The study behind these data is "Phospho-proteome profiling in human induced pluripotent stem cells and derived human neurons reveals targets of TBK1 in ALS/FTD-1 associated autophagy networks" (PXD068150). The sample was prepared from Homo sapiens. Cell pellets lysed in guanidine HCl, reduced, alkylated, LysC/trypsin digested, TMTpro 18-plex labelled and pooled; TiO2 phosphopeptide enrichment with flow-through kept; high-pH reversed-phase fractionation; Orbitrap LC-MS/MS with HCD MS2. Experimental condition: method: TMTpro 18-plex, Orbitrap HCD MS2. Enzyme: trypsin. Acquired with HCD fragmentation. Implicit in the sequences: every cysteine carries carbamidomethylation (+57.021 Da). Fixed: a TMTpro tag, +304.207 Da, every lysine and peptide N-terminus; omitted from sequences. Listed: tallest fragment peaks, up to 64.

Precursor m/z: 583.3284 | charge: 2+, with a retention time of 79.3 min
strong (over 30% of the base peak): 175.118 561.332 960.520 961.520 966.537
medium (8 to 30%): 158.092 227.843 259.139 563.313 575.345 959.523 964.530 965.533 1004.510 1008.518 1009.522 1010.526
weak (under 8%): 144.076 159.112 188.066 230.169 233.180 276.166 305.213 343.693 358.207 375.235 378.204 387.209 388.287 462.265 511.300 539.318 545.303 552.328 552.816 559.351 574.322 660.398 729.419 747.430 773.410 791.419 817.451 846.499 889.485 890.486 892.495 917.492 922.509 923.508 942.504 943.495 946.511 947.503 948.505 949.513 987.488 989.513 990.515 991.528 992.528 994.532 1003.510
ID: QQETVTR
Confidence in the match: leaning, 80%
Other possibilities: another sequence or form (doubtful, 20%)
Observed mass: 1164.642 Da
Fragment assignments: {"561.332": "b2", "175.118": "y1", "259.139": "y2-NH3", "158.092": "y1-NH3", "276.166": "y2", "305.213": "whole tag", "791.419": "b4", "890.486": "b5", "375.235": "y3", "773.410": "b4-H2O", "992.528": "b6 iso1", "574.322": "prec-H2O 2+", "991.528": "b6", "358.207": "y3-NH3"}